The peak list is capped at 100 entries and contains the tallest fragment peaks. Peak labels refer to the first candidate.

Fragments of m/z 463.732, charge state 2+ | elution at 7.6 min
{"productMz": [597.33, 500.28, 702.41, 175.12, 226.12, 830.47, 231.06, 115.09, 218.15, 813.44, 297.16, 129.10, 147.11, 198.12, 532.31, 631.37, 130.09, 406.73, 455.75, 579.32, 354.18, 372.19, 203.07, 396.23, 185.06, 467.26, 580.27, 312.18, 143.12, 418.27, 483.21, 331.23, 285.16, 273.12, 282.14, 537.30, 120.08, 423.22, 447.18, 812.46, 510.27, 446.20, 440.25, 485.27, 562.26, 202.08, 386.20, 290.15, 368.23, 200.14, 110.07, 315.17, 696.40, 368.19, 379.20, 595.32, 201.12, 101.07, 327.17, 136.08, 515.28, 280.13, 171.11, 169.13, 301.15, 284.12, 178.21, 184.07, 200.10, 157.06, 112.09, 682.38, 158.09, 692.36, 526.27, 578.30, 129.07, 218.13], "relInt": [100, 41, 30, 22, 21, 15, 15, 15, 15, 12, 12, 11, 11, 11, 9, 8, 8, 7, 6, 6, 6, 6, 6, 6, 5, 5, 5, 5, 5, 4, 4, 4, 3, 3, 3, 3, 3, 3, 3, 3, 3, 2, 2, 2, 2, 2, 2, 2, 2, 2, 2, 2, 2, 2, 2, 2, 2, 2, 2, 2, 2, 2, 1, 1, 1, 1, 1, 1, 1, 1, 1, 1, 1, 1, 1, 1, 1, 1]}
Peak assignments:
175.12: y1
290.15: y2
500.28: y4
597.33: y5
696.40: y6
231.06: b2
158.09: y1-NH3
273.12: y2-NH3
386.20: y3-NH3
203.07: a2
423.22: internal PPLD
112.09: immonium R-NH3
Plausible peptides: {"DDVPPLDR": "firm"}
Explained intensity: 38%
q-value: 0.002
Precursor neutral mass: 925.449 Da
Residues the ladder does not order: P5-L6

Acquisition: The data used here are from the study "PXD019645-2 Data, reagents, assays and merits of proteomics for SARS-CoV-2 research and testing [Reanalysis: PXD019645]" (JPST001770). The protease here was trypsin. Tandem mass spectra were obtained on Orbitrap Fusion Lumos.